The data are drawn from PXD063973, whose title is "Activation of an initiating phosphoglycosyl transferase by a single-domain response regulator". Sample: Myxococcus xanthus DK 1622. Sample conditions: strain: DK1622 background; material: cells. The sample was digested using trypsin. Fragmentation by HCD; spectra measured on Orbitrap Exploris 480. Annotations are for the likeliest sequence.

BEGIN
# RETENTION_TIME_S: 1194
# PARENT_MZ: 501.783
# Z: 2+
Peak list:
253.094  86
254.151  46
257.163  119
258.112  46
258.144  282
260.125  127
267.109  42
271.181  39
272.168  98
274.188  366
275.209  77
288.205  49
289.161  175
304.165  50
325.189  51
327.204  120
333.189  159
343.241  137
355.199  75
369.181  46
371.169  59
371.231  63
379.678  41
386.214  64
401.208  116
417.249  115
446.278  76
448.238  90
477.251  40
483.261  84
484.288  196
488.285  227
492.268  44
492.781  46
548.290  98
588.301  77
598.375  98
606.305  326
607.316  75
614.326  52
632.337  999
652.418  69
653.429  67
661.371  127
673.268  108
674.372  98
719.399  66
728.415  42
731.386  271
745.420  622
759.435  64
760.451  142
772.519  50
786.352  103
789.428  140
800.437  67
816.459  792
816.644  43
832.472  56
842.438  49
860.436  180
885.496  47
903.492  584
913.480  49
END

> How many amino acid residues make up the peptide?
A total of 10 residues.

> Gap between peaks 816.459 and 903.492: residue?
Peak-to-peak difference 87.033; matches serine (S), residue mass 87.032.

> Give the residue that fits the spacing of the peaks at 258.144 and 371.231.
With a residue mass of 113.084, leucine or isoleucine (L/I) matches the gap of 113.087.

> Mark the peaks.
y3 +SAR = 333.19, y4 +L = 446.28, y6 +EG = 632.34, y7 +L = 745.42, y8 +A = 816.46, y9 +S = 903.49, b3 +VSA = 258.14, b4 +L = 371.23, y6-H2O = 614.33, prec-H2O^2 = 492.78

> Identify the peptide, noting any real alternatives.
1) VSALEGLSAR, confident, 99%

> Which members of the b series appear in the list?
b3 and b4.

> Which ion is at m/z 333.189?
The ion y3 gives the peak at m/z 333.189; it corresponds to the last 3 residues (SAR), charge 1+.

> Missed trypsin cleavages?
Zero missed sites.